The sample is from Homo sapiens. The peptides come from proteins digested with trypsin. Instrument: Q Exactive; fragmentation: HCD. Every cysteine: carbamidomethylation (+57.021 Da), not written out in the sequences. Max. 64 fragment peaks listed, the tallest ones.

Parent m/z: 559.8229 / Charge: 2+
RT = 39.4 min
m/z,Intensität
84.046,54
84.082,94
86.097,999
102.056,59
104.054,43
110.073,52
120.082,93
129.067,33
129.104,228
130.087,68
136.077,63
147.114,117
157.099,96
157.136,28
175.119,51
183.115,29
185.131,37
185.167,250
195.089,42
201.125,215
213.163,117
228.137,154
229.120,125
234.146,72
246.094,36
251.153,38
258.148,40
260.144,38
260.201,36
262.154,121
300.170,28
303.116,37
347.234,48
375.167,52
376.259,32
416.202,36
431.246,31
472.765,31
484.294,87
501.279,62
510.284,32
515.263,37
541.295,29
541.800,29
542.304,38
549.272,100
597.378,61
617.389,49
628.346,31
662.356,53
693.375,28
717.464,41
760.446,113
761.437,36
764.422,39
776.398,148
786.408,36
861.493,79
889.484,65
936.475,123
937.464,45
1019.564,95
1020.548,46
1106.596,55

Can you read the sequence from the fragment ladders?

Converting the precursor at m/z 559.8229 (2+) to neutral mass gives 1117.631 Da.

y series (read from the C-terminus; start 19.018, water plus a proton):
y1 147.114: +128.096 = K
y2 234.146: +87.032 = S
y3 347.234: +113.088 = L/I
y4 484.294: +137.060 = H
y5 597.378: +113.084 = L/I
y6 760.446: +163.068 = Y
y7 861.493: +101.047 = T
y9 1019.564: +158.071 = a gap that may be A + S, or G + T (this step gives no order)
Final y -> MH+: 99.07 = V

b series read N-terminus first; origin at a proton (1.007):
b? 157.099: +156.092 = a gap that may be R, or G + V (this step gives no order)
b? 258.148: +101.049 = T

The complement of y 1019.564 lies 57.02 from b 157.099: G

Matched to VGTTYLHLSK, 1117.613 Da calc. Telling L from I takes more than these masses.

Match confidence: very strong
Annotation:
- immonium K-17, 84.082
- immonium L/I, 86.097
- immonium H, 110.073
- a2, 129.104
- y1-17, 130.087
- immonium Y, 136.077
- y1, 147.114
- b2, 157.099
- internal-LS-18, 183.115
- internal-LS, 201.125
- y2, 234.146
- internal-LH, 251.153
- b3, 258.148
- y3, 347.234
- y7^2+, 431.246
- y8-18^2+, 472.765
- y4, 484.294
- y9-18^2+, 501.279
- y9^2+, 510.284
- internal-TYLH, 515.263
- y5, 597.378
- y6, 760.446
- y7, 861.493
- y9, 1019.564